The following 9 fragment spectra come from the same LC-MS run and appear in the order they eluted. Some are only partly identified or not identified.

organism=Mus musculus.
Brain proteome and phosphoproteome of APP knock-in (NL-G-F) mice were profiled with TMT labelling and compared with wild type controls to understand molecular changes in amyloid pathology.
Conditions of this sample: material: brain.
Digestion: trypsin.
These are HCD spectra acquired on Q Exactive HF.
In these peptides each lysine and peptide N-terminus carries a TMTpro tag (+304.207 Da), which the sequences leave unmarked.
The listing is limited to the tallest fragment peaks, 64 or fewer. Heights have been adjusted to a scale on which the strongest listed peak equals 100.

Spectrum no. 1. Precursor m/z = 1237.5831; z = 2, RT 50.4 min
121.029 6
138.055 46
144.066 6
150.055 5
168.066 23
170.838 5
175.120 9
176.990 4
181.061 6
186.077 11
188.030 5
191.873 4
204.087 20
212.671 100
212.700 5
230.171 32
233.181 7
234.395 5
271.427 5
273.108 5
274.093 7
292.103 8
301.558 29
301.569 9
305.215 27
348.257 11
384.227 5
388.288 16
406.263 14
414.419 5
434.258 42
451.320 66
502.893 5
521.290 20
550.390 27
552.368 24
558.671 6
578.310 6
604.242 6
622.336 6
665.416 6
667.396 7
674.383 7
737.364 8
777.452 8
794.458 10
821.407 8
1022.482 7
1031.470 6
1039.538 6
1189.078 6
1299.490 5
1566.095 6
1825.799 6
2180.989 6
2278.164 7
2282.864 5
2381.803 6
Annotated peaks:
- 305.215: tag ion
- 406.263: a(1)
- 434.258: b(1)
- 451.320: y(1)
- 521.290: b(2)
- 550.390: y(2)
- 622.336: b(3)
- 665.416: y(3)
- 794.458: y(4)
Proposed sequence: ESTES[Phospho]SNTTIEDEDVK at M+2, probability 0.55 / ESTESS[Phospho]NTTIEDEDVK at M+2, probability 0.15 / ESTESSNT[Phospho]TIEDEDVK at M+2, probability 0.05 / ESTESSNTT[Phospho]IEDEDVK at M+2, probability 0.05 / anything else, probability 0.20
The peaks do not settle the modification site.
Protein match: Calcium/calmodulin-dependent protein kinase type II subunit delta (Camk2d, Q6PHZ2) | Location: 329-344

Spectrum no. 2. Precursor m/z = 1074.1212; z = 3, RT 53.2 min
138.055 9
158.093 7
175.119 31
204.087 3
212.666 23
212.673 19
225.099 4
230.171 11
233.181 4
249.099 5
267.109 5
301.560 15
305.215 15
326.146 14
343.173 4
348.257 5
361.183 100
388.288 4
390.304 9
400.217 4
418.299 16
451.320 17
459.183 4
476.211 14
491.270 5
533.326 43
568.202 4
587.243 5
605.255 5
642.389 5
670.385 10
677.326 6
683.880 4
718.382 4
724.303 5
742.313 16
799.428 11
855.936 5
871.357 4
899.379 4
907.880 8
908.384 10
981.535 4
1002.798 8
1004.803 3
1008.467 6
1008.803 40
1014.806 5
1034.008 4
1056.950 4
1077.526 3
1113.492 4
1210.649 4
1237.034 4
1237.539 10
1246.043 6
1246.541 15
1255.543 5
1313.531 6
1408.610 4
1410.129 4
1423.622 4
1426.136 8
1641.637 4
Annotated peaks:
- 158.093: y(1)-NH3
- 175.119: y(1)
- 249.099: int(HE-H2O)
- 267.109: int(HE)
- 305.215: tag ion
- 343.173: y(3)-H2O
- 361.183: y(3)
- 390.304: a(1)
- 400.217: b(4) 2+
- 418.299: b(1)
- 459.183: y(4)-NH3
- 476.211: y(4)
- 491.270: b(6)-H3PO4 2+
- 533.326: b(2)
- 587.243: y(5)-H2O
- 605.255: y(5)
- 642.389: a(3)
- 670.385: b(3)
- 724.303: y(6)-H2O
- 742.313: y(6)
- 799.428: b(4)
- 855.936: b(12)-H3PO4 2+
- 871.357: y(7)
- 907.880: y(17)-H3PO4 2+
- 908.384: y(17)-H3PO4 2+ M+1
- 981.535: b(6)-H3PO4
- 1313.531: y(13)-H3PO4
Proposed sequence: LDHELS[Phospho]LDRESEAGTGSS[Phospho]EHEDGER at M+1, probability 0.40 / LDHELS[Phospho]LDRESEAGTGS[Phospho]SEHEDGER at M+1, probability 0.30 / LDHELS[Phospho]LDRESEAGT[Phospho]GSSEHEDGER at M+1, probability 0.30
The peaks do not settle the modification site.
Protein match: DmX-like protein 2 (Dmxl2, Q8BPN8) | Location: 446-470

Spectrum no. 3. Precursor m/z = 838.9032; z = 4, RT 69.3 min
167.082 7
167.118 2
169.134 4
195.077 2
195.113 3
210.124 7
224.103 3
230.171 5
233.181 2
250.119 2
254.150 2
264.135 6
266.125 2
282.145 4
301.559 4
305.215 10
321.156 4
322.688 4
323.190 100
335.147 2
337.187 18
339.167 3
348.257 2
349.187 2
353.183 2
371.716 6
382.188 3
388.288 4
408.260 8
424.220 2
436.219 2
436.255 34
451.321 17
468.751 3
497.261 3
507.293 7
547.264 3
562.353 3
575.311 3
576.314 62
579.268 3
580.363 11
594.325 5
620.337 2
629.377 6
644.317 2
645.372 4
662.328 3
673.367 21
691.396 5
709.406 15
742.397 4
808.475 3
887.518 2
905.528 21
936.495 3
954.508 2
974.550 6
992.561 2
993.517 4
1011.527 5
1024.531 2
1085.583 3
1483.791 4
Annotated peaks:
- 167.118: int(PP-CO)
- 195.113: int(PP)
- 264.135: int(PPS-H2O)
- 266.125: int(HQ)
- 282.145: int(PPS)
- 305.215: tag ion
- 339.167: int(PPSG)
- 353.183: int(PPSA)
- 382.188: int(PFH)
- 408.260: a(1)
- 424.220: int(PPSAA)
- 436.219: int(PPPSG)
- 436.255: b(1)
- 451.321: y(1)
- 507.293: b(2)
- 562.353: y(2)-H2O
- 576.314: b(3)-H3PO4
- 580.363: y(2)
- 620.337: y(8)-H3PO4 2+
- 673.367: b(4)-H3PO4
- 691.396: y(3)-H2O
- 709.406: y(3)
- 742.397: y(10)-H3PO4 2+
- 808.475: y(4)
- 887.518: y(5)-H2O
- 905.528: y(5)
- 954.508: b(7)-H3PO4
- 974.550: y(6)-H3PO4
- 1011.527: b(8)-H3PO4
- 1024.531: y(16)-H3PO4 2+
- 1483.791: y(10)-H3PO4
Proposed sequence: MAS[Phospho]PPPSGPPSAAHTPFHQS[Phospho]PVEEK at M+1, probability 0.85 / MASPPPS[Phospho]GPPSAAHTPFHQS[Phospho]PVEEK at M+1, probability 0.10
The peaks do not settle the modification site.
Modifications: phosphorylation on S3 and phosphorylation on S20 | Protein match: Microtubule-associated protein 1A (Map1a, Q9QYR6) | Location: 989-1013 | Order taken from the database: S3-S20

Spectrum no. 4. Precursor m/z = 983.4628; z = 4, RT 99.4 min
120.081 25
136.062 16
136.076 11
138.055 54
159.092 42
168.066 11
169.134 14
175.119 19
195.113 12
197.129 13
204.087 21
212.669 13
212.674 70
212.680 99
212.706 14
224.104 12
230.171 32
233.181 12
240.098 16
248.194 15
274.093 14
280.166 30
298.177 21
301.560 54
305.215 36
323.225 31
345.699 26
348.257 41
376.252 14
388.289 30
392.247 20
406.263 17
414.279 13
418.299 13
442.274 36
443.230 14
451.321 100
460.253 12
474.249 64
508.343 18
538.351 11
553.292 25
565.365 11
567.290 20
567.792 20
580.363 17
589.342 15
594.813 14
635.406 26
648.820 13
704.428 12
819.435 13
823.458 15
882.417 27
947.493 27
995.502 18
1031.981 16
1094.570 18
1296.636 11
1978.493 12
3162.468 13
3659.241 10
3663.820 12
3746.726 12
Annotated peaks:
- 120.081: F immonium
- 136.076: Y immonium
- 159.092: W immonium
- 305.215: tag ion
- 345.699: b(3) 2+
- 414.279: a(1)
- 442.274: b(1)
- 451.321: y(1)
- 474.249: b(5) 2+
- 508.343: y(2)
- 565.365: y(3)
- 567.290: b(6) 2+
- 567.792: b(6) 2+ M+1
- 589.342: b(2)
- 648.820: b(7) 2+
- 819.435: b(4)
- 823.458: y(7)
- 947.493: b(5)
- 1296.636: b(7)
Proposed sequence: HFTEQWYPVT[Phospho]LPTGSGGSGGM[Oxidation]GSGGGGGSGGGSGGK at M+1, probability 0.20 / HFTEQWYPVTLPTGS[Phospho]GGSGGM[Oxidation]GSGGGGGSGGGSGGK at M+1, probability 0.15 / HFTEQWYPVTLPTGSGGS[Phospho]GGM[Oxidation]GSGGGGGSGGGSGGK at M+1, probability 0.15 / HFTEQWYPVTLPTGSGGSGGM[Oxidation]GS[Phospho]GGGGGSGGGSGGK at M+1, probability 0.15 / anything else, probability 0.35
The peaks do not settle the modification site.

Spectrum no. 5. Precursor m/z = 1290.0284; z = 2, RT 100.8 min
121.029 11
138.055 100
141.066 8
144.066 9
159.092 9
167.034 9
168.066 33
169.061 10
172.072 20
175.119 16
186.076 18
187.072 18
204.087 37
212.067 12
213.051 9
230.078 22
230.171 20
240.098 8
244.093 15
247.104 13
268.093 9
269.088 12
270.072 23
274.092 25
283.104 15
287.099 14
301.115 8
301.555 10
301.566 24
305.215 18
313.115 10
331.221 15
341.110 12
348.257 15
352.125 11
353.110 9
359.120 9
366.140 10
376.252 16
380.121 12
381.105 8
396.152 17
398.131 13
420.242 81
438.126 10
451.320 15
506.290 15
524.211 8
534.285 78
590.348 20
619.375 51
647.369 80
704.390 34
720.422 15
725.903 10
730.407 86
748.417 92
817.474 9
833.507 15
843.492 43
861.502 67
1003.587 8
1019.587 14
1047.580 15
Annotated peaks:
- 159.092: W immonium
- 169.061: int(GE-H2O)
- 172.072: int(GN)
- 187.072: int(GE)
- 230.078: y(2)-NH3
- 244.093: int(DQ)
- 247.104: y(2)
- 283.104: int(EGN-H2O)
- 287.099: y(3)-NH3
- 301.115: int(EGN)
- 305.215: tag ion
- 359.120: int(QDD)
- 420.242: b(1)
- 506.290: a(2)
- 534.285: b(2)
- 619.375: a(3)
- 647.369: b(3)
- 720.422: a(4)
- 730.407: b(4)-H2O
- 748.417: b(4)
- 833.507: a(5)
- 843.492: b(5)-H2O
- 861.502: b(5)
- 1019.587: a(6)
- 1047.580: b(6)
Proposed sequence: DNLTLWT[Phospho]SDQQDDDGGEGNN at M+1, probability 0.30 / DNLTLWTS[Phospho]DQQDDDGGEGNN at M+1, probability 0.25 / DNLTLWT[Phospho]SDQQ[Deamidated]DDDGGEGNN, probability 0.15 / DNLTLWT[Phospho]SDQ[Deamidated]QDDDGGEGNN, probability 0.15
Protein match: 14-3-3 protein gamma (Ywhag, P61982) | Location: 228-247

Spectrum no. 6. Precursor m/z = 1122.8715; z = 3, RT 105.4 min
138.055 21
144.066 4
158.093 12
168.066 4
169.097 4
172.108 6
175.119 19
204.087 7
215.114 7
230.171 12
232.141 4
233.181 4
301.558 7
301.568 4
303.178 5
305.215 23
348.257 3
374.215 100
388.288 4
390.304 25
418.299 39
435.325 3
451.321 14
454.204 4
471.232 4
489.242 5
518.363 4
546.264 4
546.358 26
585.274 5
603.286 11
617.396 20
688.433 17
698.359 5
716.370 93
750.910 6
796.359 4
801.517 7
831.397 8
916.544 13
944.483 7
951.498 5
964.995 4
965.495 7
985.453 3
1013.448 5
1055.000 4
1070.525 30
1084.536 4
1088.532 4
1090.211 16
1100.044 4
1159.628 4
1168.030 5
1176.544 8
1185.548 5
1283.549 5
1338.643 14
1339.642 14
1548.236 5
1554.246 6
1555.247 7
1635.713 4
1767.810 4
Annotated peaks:
- 158.093: y(1)-NH3
- 169.097: int(PA)
- 175.119: y(1)
- 215.114: y(2)-NH3
- 232.141: y(2)
- 303.178: y(3)
- 305.215: tag ion
- 374.215: y(4)
- 390.304: a(1)
- 418.299: b(1)
- 471.232: y(5)-H2O
- 489.242: y(5)
- 518.363: a(2)
- 546.264: y(6)
- 546.358: b(2)
- 585.274: y(7)-H2O
- 603.286: y(7)
- 617.396: b(3)
- 688.433: b(4)
- 698.359: y(8)-H2O
- 716.370: y(8)
- 750.910: b(12) 2+
- 801.517: b(5)
- 831.397: y(9)
- 916.544: b(6)
- 944.483: y(10)
- 964.995: b(16) 2+
- 965.495: b(16) 2+ M+1
- 1055.000: y(23)-H3PO4 2+
- 1070.525: y(12)-H3PO4
- 1159.628: b(8)
- 1176.544: y(25)-H3PO4 2+
- 1185.548: y(13)-H3PO4
- 1767.810: y(19)-H3PO4
Proposed sequence: LQAALDNEAGGRPAMEPGN[Deamidated]GS[Phospho]LDLGGDAAGR at M+1, probability 0.90
Modifications: deamidation on N19 and phosphorylation on S21 | Protein match: Heterogeneous nuclear ribonucleoprotein U (Hnrnpu, Q8VEK3) | Location: 38-68 | Order taken from the database: N7-E8, A9-R12, P13-E16, P17-S21

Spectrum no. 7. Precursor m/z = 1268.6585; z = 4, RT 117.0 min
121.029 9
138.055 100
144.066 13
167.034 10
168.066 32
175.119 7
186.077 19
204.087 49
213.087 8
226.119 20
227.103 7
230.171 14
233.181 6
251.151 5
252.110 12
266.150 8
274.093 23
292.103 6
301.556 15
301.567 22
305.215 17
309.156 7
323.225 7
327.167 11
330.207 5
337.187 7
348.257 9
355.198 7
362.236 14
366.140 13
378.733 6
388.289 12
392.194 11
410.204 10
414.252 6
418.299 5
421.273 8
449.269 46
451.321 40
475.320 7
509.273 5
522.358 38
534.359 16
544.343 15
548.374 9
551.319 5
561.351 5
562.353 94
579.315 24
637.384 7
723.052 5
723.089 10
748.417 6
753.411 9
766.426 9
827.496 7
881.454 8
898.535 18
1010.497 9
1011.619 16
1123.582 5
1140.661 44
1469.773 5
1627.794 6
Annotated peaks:
- 226.119: int(PQ)
- 227.103: int(EP)
- 251.151: int(IH)
- 252.110: int(HN)
- 266.150: int(PPA)
- 305.215: tag ion
- 309.156: int(PQT-H2O)
- 327.167: int(PQT)
- 337.187: int(PPAA)
- 362.236: b(1)
- 421.273: a(2)
- 449.269: b(2)
- 451.321: y(1)
- 522.358: y(2)
- 534.359: a(3)
- 544.343: b(3)-H2O
- 562.353: b(3)
- 579.315: int(PPAALE)
- 637.384: y(3)
- 748.417: y(4)-H2O
- 766.426: y(4)
- 827.496: b(6)
- 881.454: y(5)
- 898.535: b(7)
- 1010.497: y(6)
- 1011.619: b(8)
- 1123.582: y(7)
- 1140.661: b(9)
- 1627.794: y(12)
Proposed sequence: GSLPPAALEPQTTVIHNPVDGIKES[Phospho]SDSTNTTIEDEDAK at M+2, probability 0.20 / GSLPPAALEPQTT[Phospho]VIHNPVDGIKESSDSTNTTIEDEDAK at M+2, probability 0.15 / GSLPPAALEPQT[Phospho]TVIHNPVDGIKESSDSTNTTIEDEDAK at M+2, probability 0.15 / GSLPPAALEPQTTVIHNPVDGIKESS[Phospho]DSTNTTIEDEDAK at M+2, probability 0.15 / anything else, probability 0.35
The peaks do not settle the modification site.

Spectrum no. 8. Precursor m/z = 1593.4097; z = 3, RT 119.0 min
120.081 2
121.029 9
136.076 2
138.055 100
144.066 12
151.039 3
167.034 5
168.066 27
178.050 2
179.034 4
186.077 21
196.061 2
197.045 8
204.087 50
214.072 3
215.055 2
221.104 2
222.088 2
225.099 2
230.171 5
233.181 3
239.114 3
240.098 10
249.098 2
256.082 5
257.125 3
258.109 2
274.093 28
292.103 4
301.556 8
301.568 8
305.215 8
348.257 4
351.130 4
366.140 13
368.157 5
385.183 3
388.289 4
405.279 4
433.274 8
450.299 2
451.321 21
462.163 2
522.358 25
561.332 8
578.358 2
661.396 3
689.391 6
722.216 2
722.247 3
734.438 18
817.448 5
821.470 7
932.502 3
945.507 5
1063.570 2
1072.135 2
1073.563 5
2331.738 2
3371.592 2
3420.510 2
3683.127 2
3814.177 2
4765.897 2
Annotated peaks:
- 120.081: F immonium
- 305.215: tag ion
- 385.183: int(QQQ)
- 405.279: a(1)
- 433.274: b(1)
- 451.321: y(1)
- 522.358: y(2)
- 561.332: b(2)
- 661.396: a(3)
- 689.391: b(3)
- 734.438: y(4)
- 817.448: b(4)
- 821.470: y(5)
- 932.502: y(6)-NH3
- 945.507: b(5)
- 1063.570: y(7)
- 1073.563: b(6)
- 3420.510: b(25)-H2O
Proposed sequence: QQQQQQQQQQQEQQHSSFEDELS[Phospho]EVFENQSPDAK at M+1, probability 0.35 / QQQQQQQQQQQEQQHS[Phospho]SFEDELSEVFENQSPDAK at M+1, probability 0.25 / QQQQQQQQQQQEQQHSS[Phospho]FEDELSEVFENQSPDAK at M+1, probability 0.25 / anything else, probability 0.15
The peaks do not settle the modification site.
Protein match: Chromogranin-A (Chga, P26339) | Location: 103-136

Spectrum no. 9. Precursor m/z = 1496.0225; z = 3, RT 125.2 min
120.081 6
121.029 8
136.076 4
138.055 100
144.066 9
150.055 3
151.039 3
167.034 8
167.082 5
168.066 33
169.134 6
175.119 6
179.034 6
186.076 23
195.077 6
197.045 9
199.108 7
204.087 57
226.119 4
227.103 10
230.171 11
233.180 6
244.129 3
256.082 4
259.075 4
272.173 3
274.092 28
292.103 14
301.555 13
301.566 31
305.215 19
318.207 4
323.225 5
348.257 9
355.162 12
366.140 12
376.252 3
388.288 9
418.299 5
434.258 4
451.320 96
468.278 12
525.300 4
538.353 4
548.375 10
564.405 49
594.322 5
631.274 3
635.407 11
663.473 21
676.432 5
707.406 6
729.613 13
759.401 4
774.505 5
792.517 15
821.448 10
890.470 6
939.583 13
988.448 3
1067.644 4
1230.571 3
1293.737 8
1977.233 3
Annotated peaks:
- 120.081: F immonium
- 136.076: Y immonium
- 305.215: tag ion
- 355.162: int(PEQ)
- 451.320: y(1)
- 468.278: b(1)
- 525.300: b(2)
- 564.405: y(2)
- 594.322: b(3)-H3PO4
- 631.274: int(PEQFE)
- 663.473: y(3)
- 707.406: b(4)-H3PO4
- 774.505: y(4)-H2O
- 792.517: y(4)
- 821.448: b(5)-H3PO4
- 939.583: y(5)
- 988.448: b(6)-H3PO4
- 1067.644: y(6)
- 1230.571: b(8)-H3PO4
- 1293.737: y(8)
Proposed sequence: YGS[Phospho]LNS[Phospho]LESTSSSGIGSYSTQM[Oxidation]SGTDNPEQFEVLK at M+1, probability 0.40 / YGS[Phospho]LNSLESTSSSGIGSYSTQM[Oxidation]S[Phospho]GTDNPEQFEVLK at M+1, probability 0.05 / YGS[Phospho]LNSLESTSSSGIGSYSTQM[Oxidation]SGT[Phospho]DNPEQFEVLK at M+1, probability 0.05 / YGS[Phospho]LNSLES[Phospho]TSSSGIGSYSTQM[Oxidation]SGTDNPEQFEVLK at M+1, probability 0.05 / anything else, probability 0.45
The peaks do not settle the modification site.